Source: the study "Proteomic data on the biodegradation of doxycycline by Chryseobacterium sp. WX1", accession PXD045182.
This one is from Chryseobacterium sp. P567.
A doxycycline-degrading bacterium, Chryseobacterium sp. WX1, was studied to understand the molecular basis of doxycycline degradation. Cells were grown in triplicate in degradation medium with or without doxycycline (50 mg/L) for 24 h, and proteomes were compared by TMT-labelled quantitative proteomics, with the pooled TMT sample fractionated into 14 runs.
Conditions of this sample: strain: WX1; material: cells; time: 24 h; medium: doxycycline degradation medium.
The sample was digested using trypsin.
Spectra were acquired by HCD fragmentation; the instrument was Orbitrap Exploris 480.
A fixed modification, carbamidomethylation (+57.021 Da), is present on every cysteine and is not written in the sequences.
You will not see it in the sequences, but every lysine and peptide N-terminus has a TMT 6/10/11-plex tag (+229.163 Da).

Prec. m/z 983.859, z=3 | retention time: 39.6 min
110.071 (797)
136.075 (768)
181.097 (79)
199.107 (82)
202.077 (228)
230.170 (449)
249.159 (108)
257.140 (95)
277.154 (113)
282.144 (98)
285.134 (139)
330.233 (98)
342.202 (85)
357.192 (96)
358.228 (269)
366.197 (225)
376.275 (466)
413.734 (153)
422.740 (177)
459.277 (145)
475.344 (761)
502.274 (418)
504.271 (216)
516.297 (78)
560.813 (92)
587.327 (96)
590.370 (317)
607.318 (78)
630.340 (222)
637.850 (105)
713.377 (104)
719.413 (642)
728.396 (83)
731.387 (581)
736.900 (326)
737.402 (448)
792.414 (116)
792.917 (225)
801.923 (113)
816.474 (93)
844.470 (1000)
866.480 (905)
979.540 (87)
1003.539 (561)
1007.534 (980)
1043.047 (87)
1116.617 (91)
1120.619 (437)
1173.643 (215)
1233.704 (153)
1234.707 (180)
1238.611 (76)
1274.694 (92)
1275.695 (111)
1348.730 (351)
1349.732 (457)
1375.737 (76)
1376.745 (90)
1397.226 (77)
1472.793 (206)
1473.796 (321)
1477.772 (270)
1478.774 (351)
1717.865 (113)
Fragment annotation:
mz,ion
376.275,y1 +K
475.344,y2 +V
590.370,y3 +D
719.413,y4 +E
866.480,y5 +F
1003.539,y6 +H
502.274,y6²⁺
1116.617,y7 +L
1173.643,y8 +G
587.327,y8²⁺
1274.694,y9 +T
637.850,y9²⁺
1375.737,y10 +T
1472.793,y11 +P
736.900,y11²⁺
358.228,b1 +Q
459.277,b2 +T
516.297,b3 +G
630.340,b4 +N
731.387,b5 +T
844.470,b6 +L
1007.534,b7 +Y
1120.619,b8 +I
1233.704,b9 +L
1348.730,b10 +D
1477.772,b11 +E
792.414,y12-H2O²⁺
713.377,b5-H2O
330.233,a1
816.474,a6
979.540,a7
181.097,int(PT-H2O)
199.107,int(PT)
249.159,int(LY-CO)
257.140,int(HF-CO)
277.154,int(LY)
285.134,int(HF)
342.202,int(ILD)
607.318,int(PTTGLH)
110.071,immonium H
136.075,immonium Y
230.170,cleaved tag
737.402,y11²⁺+i
1234.707,b9+i
1275.695,y9+i
1349.732,b10+i
1376.745,y10+i
1473.796,y11+i
1478.774,b11+i
Leading candidate: QTGNTLYILDEPTTGLHFEDVK (prob. 0.99)
Chemical formula: C127[13C]8H211N29[15N]2O42; Theoretical neutral mass: 2948.5537 Da; Explained intensity: 88%; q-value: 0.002